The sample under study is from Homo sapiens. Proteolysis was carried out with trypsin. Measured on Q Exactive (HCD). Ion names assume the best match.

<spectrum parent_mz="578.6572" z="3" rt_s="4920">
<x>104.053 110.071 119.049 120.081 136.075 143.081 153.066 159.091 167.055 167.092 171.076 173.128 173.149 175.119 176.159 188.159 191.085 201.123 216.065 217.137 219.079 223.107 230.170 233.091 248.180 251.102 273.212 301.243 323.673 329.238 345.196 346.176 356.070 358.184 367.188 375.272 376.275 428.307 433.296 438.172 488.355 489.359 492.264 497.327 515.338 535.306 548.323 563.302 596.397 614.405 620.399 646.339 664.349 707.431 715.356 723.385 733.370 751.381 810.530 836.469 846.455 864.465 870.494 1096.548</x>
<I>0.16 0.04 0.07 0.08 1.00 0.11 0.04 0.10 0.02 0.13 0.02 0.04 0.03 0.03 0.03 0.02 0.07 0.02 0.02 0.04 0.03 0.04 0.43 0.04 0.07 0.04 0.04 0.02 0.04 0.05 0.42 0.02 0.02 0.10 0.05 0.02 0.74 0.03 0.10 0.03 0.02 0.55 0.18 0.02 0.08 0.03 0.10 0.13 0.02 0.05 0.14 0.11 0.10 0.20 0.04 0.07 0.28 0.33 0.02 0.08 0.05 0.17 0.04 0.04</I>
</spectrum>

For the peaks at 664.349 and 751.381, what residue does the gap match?
The peaks are 87.032 apart, matching serine (S) with residue mass 87.032.

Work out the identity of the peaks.
376.275: y1 +K[+229.1629], 489.359: y2 +I, 620.399: y3 +M, 707.431: y4 +S, 870.494: y5 +Y, 345.196: b1 +[+229.1629]-N[+0.9840], 492.264: b2 +F, 563.302: b3 +A, 664.349: b4 +T, 751.381: b5 +S, 864.465: b6 +L, 646.339: b4-H2O, 733.370: b5-H2O, 846.455: b6-H2O, 1096.548: b8-H2O, 535.306: a3, 723.385: a5, 836.469: a6, 173.128: int. SL-CO, 191.085: int. SM-CO, 201.123: int. SL, 219.079: int. SM, 223.107: int. YS-CO, 233.091: int. YS-H2O, 251.102: int. YS, 104.053: imm(M), 120.081: imm(F), 136.075: imm(Y), 230.170: intact tag

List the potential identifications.
[+229.1629]-N[+0.9840]FATSLYSMIK[+229.1629] - 99%

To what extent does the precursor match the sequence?
The m/z should be 578.6565 in theory, so the error is +1.3 ppm.

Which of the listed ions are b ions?
b1, b2, b3, b4, b5 and b6.

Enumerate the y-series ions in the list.
y1, y2, y3, y4 and y5.

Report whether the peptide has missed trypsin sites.
No missed cleavages.